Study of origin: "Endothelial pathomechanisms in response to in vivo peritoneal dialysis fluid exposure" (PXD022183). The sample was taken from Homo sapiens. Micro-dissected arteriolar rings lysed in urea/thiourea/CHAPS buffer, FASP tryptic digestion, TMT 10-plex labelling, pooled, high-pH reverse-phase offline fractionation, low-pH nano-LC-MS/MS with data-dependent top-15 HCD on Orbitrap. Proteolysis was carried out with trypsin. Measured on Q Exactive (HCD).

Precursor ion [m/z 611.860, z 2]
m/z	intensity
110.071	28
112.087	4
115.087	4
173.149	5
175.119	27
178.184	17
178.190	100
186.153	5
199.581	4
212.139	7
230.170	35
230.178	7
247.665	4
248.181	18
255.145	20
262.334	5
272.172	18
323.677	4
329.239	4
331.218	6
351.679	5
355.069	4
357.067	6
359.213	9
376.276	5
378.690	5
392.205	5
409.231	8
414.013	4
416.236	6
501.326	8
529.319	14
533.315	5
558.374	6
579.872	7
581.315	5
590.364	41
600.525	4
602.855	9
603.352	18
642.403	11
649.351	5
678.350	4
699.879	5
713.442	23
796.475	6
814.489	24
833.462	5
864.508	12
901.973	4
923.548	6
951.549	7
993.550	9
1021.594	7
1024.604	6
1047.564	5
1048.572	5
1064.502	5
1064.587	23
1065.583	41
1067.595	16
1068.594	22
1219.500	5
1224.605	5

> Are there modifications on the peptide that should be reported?
Yep: a TMT 6/10/11-plex tag on the N-terminus.

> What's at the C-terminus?
R, that is, arginine.

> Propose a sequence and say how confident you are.
[TMT6plex]-EGLLATHPR, probability 0.99

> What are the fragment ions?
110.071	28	imm. H
112.087	4	imm. R-NH3
115.087	4	unassigned
173.149	5	unassigned
175.119	27	y1
178.184	17	unassigned
178.190	100	unassigned
186.153	5	unassigned
199.581	4	unassigned
212.139	7	unassigned
230.170	35	whole tag
230.178	7	unassigned
247.665	4	unassigned
248.181	18	unassigned
255.145	20	y2-NH3
262.334	5	unassigned
272.172	18	y2
323.677	4	unassigned
329.239	4	unassigned
331.218	6	a1
351.679	5	unassigned
355.069	4	unassigned
357.067	6	unassigned
359.213	9	b1
376.276	5	unassigned
378.690	5	unassigned
392.205	5	y3-NH3
409.231	8	y3
414.013	4	unassigned
416.236	6	b2
501.326	8	a3
529.319	14	b3
533.315	5	unassigned
558.374	6	unassigned
579.872	7	unassigned
581.315	5	y5
590.364	41	unassigned
600.525	4	unassigned
602.855	9	prec-H2O²⁺
603.352	18	prec-NH3²⁺
642.403	11	b4
649.351	5	unassigned
678.350	4	unassigned
699.879	5	unassigned
713.442	23	b5
796.475	6	b6-H2O
814.489	24	b6
833.462	5	unassigned
864.508	12	y8
901.973	4	unassigned
923.548	6	a7
951.549	7	b7
993.550	9	unassigned
1021.594	7	unassigned
1024.604	6	unassigned
1047.564	5	unassigned
1048.572	5	unassigned
1064.502	5	unassigned
1064.587	23	unassigned
1065.583	41	unassigned
1067.595	16	unassigned
1068.594	22	unassigned
1219.500	5	unassigned
1224.605	5	unassigned

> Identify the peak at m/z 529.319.
m/z 529.319 is due to b3, that is, the first 3 residues (EGL), charge 1+.

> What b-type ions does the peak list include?
b1, b2, b3, b4, b5, b6 and b7.

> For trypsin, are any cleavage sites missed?
No, none.

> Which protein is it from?
Microtubule-associated protein 1S (MAP1S, Q66K74), residues 485 to 493.